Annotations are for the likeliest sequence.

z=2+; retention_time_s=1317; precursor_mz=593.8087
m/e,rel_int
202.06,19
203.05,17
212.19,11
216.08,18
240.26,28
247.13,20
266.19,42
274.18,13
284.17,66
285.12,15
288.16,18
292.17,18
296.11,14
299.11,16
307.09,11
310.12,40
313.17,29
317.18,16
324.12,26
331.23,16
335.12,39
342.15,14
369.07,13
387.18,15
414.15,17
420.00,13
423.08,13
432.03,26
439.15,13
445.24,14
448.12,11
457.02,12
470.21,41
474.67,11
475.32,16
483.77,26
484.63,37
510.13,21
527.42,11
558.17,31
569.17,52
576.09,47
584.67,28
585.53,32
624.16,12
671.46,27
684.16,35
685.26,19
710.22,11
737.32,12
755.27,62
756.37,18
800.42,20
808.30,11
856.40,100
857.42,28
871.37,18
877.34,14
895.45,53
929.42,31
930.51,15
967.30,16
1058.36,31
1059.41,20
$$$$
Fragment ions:
310.12: y2
439.15: y3
510.13: y4
624.16: y5
737.32: y6
808.30: y7
895.45: y8
448.12: y8^2+
1058.36: y9
292.17: b2
877.34: b8
274.18: b2-H2O
432.03: b4-H2O
584.67: parent-H2O^2+
585.53: parent-NH3^2+
1059.41: y9 M+1
Peptide call: KYSALNAEYK (confidence 99%)
Chemical formula: C54H83N13O17
Matched intensity: 23%
Cleavages seen: 8 of 9
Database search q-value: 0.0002
Protein match: Uncharacterized membrane protein YttA (yttA, Q795Q5)
Residues: 70-79
Protein's organism: Bacillus subtilis

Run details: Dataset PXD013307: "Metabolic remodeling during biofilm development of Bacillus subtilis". organism=Bacillus subtilis subsp. subtilis NCIB 3610 = ATCC 6051 = DSM 10. Experimental condition: strain: NCIB 3610; material: pellicle biofilm cells; time: 28 h. Enzyme: trypsin. Tandem mass spectra were obtained by HCD. The fragment scans are low resolution (about ±0.5 m/z).